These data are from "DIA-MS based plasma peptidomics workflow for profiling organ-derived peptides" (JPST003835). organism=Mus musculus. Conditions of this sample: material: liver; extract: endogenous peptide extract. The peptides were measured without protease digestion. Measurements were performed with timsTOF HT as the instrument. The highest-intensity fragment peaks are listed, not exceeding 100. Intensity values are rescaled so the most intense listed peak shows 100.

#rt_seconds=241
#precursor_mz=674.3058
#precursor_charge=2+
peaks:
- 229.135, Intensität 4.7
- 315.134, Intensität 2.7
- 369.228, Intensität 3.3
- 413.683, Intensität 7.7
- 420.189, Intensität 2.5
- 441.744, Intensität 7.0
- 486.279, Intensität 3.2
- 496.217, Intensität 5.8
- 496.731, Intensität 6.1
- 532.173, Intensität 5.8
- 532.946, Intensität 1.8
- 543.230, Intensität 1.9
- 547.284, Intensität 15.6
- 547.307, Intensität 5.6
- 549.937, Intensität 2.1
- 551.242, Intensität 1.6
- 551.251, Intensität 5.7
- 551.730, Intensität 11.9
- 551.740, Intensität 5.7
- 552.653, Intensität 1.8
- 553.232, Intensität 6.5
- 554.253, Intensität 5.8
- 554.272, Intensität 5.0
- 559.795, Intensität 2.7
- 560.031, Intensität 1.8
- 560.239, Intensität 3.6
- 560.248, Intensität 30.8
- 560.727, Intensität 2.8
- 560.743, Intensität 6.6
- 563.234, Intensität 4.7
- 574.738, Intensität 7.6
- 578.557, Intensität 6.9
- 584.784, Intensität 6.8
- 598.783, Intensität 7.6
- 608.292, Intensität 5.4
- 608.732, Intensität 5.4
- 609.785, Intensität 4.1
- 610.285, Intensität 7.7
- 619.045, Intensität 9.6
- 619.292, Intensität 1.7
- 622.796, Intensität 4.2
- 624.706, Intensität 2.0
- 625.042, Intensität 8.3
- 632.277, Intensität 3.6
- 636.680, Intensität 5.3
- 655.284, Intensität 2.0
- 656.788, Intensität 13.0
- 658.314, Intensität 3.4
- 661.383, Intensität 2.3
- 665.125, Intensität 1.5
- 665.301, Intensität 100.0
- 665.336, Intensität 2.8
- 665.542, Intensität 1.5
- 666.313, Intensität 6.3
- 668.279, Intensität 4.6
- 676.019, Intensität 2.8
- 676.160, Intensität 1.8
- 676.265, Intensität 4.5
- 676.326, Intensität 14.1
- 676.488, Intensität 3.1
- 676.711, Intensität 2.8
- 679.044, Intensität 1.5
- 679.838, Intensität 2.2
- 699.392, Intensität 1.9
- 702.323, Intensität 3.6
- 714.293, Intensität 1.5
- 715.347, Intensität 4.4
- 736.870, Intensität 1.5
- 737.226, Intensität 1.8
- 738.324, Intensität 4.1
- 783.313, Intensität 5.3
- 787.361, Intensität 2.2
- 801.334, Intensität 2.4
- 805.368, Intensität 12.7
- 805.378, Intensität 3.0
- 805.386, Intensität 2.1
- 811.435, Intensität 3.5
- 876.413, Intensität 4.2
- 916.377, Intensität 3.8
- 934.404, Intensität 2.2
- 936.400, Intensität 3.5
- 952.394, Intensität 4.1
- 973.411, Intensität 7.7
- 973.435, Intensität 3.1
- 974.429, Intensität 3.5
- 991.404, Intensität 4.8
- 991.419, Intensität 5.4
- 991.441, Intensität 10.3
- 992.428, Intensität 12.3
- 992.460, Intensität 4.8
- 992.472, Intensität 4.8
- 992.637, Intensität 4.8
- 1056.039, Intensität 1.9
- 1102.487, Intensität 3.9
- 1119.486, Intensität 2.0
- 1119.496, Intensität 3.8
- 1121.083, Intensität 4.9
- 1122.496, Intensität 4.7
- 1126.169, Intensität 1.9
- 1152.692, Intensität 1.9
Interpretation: EVQGEEEKRED, 99%
Modified residues: none | Chemical formula: C53H86N16O25 | Calculated mass: 1346.5950 Da | Mass error: +1.5 ppm | Bond coverage: 7 of 10 | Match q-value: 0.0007 | Protein: Peroxisomal membrane protein PEX14 (Pex14, Q9R0A0) | Location: 312-322 | Measured neutral mass: 1346.597 Da
Peaks accounted for: {"496.22": "y8++", "543.23": "b5", "547.28": "y4", "551.24": "y9-H2O++", "551.74": "y9-NH3++", "560.25": "y9++", "598.78": "b10-H2O++", "609.79": "y10++", "658.31": "y5-H2O", "665.30": "prec-H2O++", "676.33": "y5", "783.31": "b7-H2O", "787.36": "y6-H2O", "801.33": "b7", "805.37": "y6", "934.40": "y7", "973.41": "y8-H2O", "991.44": "y8", "1119.50": "y9"}